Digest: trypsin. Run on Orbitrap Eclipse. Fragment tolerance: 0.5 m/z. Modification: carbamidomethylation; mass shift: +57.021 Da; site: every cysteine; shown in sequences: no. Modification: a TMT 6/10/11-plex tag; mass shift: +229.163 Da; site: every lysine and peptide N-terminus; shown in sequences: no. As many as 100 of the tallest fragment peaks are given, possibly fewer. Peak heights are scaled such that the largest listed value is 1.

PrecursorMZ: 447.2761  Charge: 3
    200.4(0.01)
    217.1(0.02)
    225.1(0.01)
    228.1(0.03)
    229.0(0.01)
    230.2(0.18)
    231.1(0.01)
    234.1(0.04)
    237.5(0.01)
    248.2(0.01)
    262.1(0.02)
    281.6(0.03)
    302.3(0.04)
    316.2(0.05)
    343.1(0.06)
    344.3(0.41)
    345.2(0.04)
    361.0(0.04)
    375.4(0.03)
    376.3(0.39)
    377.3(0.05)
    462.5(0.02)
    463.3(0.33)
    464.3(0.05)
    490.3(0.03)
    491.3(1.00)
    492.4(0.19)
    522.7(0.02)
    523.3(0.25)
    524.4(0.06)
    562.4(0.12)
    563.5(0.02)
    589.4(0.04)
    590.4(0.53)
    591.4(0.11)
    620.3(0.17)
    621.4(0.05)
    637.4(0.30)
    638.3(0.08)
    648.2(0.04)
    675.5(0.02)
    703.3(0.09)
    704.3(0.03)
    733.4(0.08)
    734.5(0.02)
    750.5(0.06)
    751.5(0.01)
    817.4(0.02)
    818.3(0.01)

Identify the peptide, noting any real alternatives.
NFVINFK 0.99

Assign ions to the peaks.
a1 (316.2); b1 (344.3); y1 (376.3); y1 isotope (377.3); a2 (463.3); b2 (491.3); b2 isotope (492.4); y2 (523.3); y2 isotope (524.4); a3 (562.4); b3 (590.4); b3 isotope (591.4); y3-17 (620.3); y3-17 isotope (621.4); y3 (637.4); y3 isotope (638.3); b4 (703.3); b4 isotope (704.3); y4-17 (733.4); y4-17 isotope (734.5); y4 (750.5); y4 isotope (751.5)

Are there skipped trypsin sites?
No.